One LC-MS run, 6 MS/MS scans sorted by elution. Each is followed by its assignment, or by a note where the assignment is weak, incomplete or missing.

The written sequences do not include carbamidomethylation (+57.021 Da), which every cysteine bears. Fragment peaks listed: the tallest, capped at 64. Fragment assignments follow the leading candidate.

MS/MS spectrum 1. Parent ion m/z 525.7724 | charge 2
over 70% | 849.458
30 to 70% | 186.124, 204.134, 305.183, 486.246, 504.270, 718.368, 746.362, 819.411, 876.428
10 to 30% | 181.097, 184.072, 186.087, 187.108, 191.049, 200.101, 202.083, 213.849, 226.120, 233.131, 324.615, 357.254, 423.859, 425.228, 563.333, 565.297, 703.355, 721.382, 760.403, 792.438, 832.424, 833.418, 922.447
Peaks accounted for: 849.458 [y8], 204.134 [y2], 486.246 [b5], 746.362 [b7], 718.368 [a7], 305.183 [y3], 186.124 [y2-H2O], 792.438 [y7], 832.424 [y8-NH3], 565.297 [y5], 425.228 [y8 2+], 184.072 [b2-H2O], 202.083 [b2], 187.108 [y2-NH3]
Call: [Carbamyl]-GTGARPYTGK (confidence 0.90)
Molecular formula: C44H71N15O15 | From protein: Alanine--tRNA ligase, cytoplasmic (AARS1, P49588) | Position in protein: 273-282 | Stretches of unproven order: G1-T2, A4-R5, P6-Y7, G9-K10

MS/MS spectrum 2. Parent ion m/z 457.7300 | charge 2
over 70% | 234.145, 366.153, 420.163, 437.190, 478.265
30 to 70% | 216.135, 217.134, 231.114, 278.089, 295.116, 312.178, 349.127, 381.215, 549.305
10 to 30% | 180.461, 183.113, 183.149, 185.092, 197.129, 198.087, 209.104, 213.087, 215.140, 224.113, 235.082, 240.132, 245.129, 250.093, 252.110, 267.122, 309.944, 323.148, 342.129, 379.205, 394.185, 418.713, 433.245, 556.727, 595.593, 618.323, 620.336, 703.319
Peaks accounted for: 366.153 [b3], 234.145 [y2], 420.163 [b4-NH3], 437.190 [b4], 478.265 [y4], 295.116 [b2], 349.127 [b3-NH3], 278.089 [b2-NH3], 217.134 [internal-PF-CO], 216.135 [y2-H2O], 381.215 [y3], 549.305 [y5], 620.336 [y6], 209.104 [internal-HA], 245.129 [internal-PF], 240.132 [internal-AAP], 379.205 [y7 2+], 267.122 [a2]
Call: [Carbamyl]-NHAAPFSK (confidence 0.85)
Molecular formula: C40H59N13O12 | Stretches of unproven order: S7-K8

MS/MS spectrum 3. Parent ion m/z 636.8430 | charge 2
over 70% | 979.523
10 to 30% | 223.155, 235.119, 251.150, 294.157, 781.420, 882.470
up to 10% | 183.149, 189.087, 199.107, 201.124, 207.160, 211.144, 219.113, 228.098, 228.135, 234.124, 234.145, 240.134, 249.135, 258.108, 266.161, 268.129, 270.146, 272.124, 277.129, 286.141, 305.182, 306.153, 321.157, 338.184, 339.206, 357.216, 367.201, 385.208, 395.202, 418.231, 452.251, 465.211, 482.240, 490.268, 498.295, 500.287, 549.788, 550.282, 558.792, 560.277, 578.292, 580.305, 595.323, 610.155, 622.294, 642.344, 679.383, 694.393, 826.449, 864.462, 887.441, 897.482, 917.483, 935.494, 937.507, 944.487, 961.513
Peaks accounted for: 979.523 [y9], 294.157 [b2], 882.470 [y8], 235.119 [internal-HP], 781.420 [y7], 961.513 [y9-H2O], 595.323 [y5], 385.208 [internal-PTSV], 864.462 [y8-H2O], 549.788 [b10 2+], 482.240 [y4], 286.141 [internal-PTS], 268.129 [internal-PTS-H2O], 935.494 [b9], 189.087 [internal-TS], 917.483 [b9-H2O], 465.211 [y4-NH3], 694.393 [y6], 357.216 [internal-VISG], 498.295 [internal-PTSVI], 199.107 [internal-PT], 558.792 [y10 2+], 490.268 [y9 2+], 395.202 [y3], 266.161 [a2], 338.184 [y2], 201.124 [internal-IS], 578.292 [y5-NH3], 550.282 [y10-NH3 2+], 321.157 [y2-NH3]
Call: [Carbamyl]-IHPTSVISGYR (confidence 0.85)
Molecular formula: C56H89N17O17 | From protein: T-complex protein 1 subunit alpha (TCP1, P17987) | Position in protein: 112-122 | Stretches of unproven order: none

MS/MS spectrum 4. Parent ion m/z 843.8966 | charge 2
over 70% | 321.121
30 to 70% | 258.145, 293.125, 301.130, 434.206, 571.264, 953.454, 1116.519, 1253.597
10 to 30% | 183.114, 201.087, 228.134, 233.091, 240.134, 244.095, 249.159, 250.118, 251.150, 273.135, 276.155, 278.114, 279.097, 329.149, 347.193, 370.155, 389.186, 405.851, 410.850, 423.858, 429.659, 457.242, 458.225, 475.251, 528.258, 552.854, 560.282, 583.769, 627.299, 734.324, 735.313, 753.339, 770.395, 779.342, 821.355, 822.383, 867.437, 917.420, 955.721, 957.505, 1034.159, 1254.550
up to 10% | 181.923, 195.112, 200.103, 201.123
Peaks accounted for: 321.121 [b2], 1116.519 [y9], 953.454 [y8], 571.264 [b4], 301.130 [internal-HY], 1253.597 [y10], 293.125 [a2], 258.145 [y2-H2O], 434.206 [b3], 458.225 [y4-NH3], 273.135 [internal-HY-CO], 475.251 [y4], 244.095 [internal-DQ], 753.339 [y6], 251.150 [internal-LH], 734.324 [b5], 347.193 [y3], 279.097 [internal-YD], 627.299 [y10 2+], 821.355 [b6], 457.242 [y4-H2O], 917.420 [b7-NH3], 276.155 [y2], 183.114 [internal-SL-H2O], 201.087 [internal-AE], 200.103 [internal-QA], 201.123 [internal-SL]
Call: [Carbamyl]-NYLHYSLYDQAEK (confidence 0.85)
Molecular formula: C76H107N19O25 | From protein: 26S proteasome non-ATPase regulatory subunit 3 (PSMD3, O43242) | Position in protein: 257-269 | Stretches of unproven order: N1-Y2, Y8-D9, E12-K13

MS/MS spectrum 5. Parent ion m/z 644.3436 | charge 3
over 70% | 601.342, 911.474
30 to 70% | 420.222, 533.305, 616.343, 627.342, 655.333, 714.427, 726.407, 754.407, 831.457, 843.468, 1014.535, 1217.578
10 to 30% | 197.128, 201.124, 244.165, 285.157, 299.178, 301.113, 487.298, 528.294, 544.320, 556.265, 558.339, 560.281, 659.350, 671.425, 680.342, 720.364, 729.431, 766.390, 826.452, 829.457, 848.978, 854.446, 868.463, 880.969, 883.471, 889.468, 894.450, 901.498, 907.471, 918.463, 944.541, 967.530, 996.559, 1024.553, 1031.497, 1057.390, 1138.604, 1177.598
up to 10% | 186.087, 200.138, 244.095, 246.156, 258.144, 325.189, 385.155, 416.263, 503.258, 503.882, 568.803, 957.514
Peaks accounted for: 601.342 [y5], 655.333 [b5], 754.407 [b6], 714.427 [y6], 726.407 [a6], 627.342 [a5], 1014.535 [y10], 1217.578 [b11], 1177.598 [y11], 829.457 [y7], 556.265 [b4], 883.471 [y8-NH3], 1031.497 [b9], 301.113 [internal-GGAD], 544.320 [y4], 299.178 [b2], 957.514 [y9], 244.095 [internal-GAD], 186.087 [internal-GGA], 416.263 [y3]
Call: [Carbamyl]-VRPCVVYGGADIGQQIR (confidence 0.80)

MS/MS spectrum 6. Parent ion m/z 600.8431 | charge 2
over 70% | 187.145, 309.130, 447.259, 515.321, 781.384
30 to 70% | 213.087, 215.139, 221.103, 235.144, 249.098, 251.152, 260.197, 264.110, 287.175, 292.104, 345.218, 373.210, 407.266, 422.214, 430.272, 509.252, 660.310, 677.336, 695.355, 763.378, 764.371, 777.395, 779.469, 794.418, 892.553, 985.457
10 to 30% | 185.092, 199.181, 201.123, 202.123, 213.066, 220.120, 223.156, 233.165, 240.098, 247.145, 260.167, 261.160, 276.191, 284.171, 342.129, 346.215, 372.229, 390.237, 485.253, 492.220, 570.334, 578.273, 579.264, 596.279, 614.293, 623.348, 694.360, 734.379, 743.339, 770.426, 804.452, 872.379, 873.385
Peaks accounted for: 309.130 [b2], 260.197 [y2], 677.336 [b6-H2O], 779.469 [y7], 292.104 [b2-NH3], 407.266 [y3], 373.210 [internal-SSVV], 695.355 [b6], 892.553 [y8], 422.214 [b3], 777.395 [b7-NH3], 509.252 [b4], 794.418 [b7], 578.273 [b5-H2O], 596.279 [b5], 390.237 [y7 2+], 346.215 [internal-VVF], 492.220 [b4-NH3], 579.264 [b5-NH3]
Call: [Carbamyl]-QHLSSVVFIK (confidence 0.90)
Molecular formula: C55H89N15O15 | From protein: Eukaryotic translation elongation factor 1 epsilon-1 (EEF1E1, O43324) | Position in protein: 157-166 | Stretches of unproven order: Q1-H2, I9-K10

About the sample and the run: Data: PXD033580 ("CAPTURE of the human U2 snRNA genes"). The sample derives from Homo sapiens. Conditions of this sample: strain: HEK293 stably expressing dCas9BAP and BirA; material: crosslinked chromatin; treatment: no guide (dCas9 alone); extract: streptavidin pull-down of biotinylated dCas9 (CAPTURE). Protein cleavage by trypsin. Instrument: Q Exactive, HCD.